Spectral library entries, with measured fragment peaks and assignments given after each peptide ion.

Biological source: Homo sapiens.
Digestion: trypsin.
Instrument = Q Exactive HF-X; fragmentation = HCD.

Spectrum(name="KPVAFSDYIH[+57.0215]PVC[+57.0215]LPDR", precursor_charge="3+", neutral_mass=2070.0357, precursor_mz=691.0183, mz=[120.081, 129.102, 130.064, 130.086, 136.076, 147.112, 167.093, 169.133, 175.119, 191.550, 194.677, 197.129, 233.164, 241.641, 260.195, 261.160, 268.168, 302.423, 307.212, 324.675, 338.673, 345.894, 374.191, 375.207, 387.201, 409.725, 439.896, 525.762, 573.659, 574.251, 608.287, 641.816, 648.320, 663.830, 676.340, 685.018, 685.348, 685.671, 712.299, 747.379, 759.389, 764.860, 838.399, 856.437, 873.917, 923.454, 971.981, 1019.445, 1050.507, 1095.505, 1102.508, 1120.510, 1152.399, 1153.385, 1224.552, 2073.024], ab=[585, 538, 117, 190, 255, 428, 248, 402, 358, 115, 112, 203, 210, 118, 177, 135, 143, 385, 115, 258, 398, 115, 399, 195, 158, 136, 119, 236, 99, 133, 141, 109, 222, 292, 140, 237, 467, 219, 142, 208, 196, 330, 632, 495, 1000, 717, 924, 165, 200, 146, 157, 338, 157, 149, 138, 143], label=["imm F", "", "", "", "imm Y", "", "", "PV-CO internal", "y1", "", "", "PV internal", "", "y4-H2O++", "", "", "PVA internal", "", "b3-H2O", "", "", "", "", "", "y3", "", "", "y8++", "", "", "", "", "b11-NH3++", "y10++", "", "prec-H2O+++", "prec-NH3+++", "", "", "", "y6", "y12++", "y13++", "y7", "y14++", "y15++", "y16++", "", "y8", "", "", "", "", "", "", ""])
Probability: 90%